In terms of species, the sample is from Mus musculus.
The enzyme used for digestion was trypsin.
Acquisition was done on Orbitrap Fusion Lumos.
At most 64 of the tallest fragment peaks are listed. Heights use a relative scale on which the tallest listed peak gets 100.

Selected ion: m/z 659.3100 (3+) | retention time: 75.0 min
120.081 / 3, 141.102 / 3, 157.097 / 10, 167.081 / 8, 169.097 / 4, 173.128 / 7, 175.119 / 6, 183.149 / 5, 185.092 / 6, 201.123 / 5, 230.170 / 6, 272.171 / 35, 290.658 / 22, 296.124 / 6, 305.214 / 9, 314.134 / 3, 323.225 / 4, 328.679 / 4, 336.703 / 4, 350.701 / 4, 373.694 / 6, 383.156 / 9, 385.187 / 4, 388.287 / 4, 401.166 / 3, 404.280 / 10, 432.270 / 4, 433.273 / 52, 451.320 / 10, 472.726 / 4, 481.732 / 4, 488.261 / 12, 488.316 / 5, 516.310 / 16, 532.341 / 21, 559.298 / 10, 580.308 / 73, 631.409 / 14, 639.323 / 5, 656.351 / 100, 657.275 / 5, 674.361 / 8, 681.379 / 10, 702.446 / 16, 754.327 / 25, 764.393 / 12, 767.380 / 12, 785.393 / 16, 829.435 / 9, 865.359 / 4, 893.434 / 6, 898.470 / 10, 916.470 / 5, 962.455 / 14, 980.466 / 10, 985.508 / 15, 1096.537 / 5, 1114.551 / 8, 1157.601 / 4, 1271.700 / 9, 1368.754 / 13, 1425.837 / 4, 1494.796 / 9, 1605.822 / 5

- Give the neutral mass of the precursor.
  Neutral mass: 1974.908 Da; formula: (m/z − 1.00728) × 3.

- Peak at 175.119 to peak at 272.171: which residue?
  The spacing of 97.052 matches proline (P), whose residue mass is 97.053.

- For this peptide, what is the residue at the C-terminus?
  Arginine, i.e. R.

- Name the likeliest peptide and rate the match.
  (tmtpro)-QM(ox)PSESLEPAFS(ph)PR
Match confidence: very strong
Alternatives: none close

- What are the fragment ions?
  imm F at 120.081 | int(PA-CO) at 141.102 | int(PS-CO) at 157.097 | int(PS-H2O) at 167.081 | int(PA) at 169.097 | int(SL-CO) at 173.128 | y1 at 175.119 | int(PS) at 185.092 | int(SL) at 201.123 | y2 at 272.171 | int(PSE-H2O) at 296.124 | cleaved tag at 305.214 | int(PSE) at 314.134 | y6-H3PO4^2+ at 328.679 | int(PSES) at 401.166 | b1 at 433.273 | y4-H3PO4 at 488.261 | b2-CH4SO at 516.310 | y5-H3PO4 at 559.298 | b2 at 580.308 | y6-H3PO4 at 656.351 | y5 at 657.275 | y6 at 754.327 | b4 at 764.393 | y7-H3PO4 at 785.393 | b5-CH4SO at 829.435 | y7-H2O at 865.359 | b5 at 893.434 | y8-H3PO4 at 898.470 | b6-CH4SO at 916.470 | b6-H2O at 962.455 | b6 at 980.466 | y9-H3PO4 at 985.508 | y10-H3PO4 at 1114.551

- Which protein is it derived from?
  BRISC complex subunit Abraxas 2 (Abraxas2, Q3TCJ1), residues 269 to 282.

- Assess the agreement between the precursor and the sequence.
  Referenced to the computed m/z of 659.3100, the error is -0.1 ppm.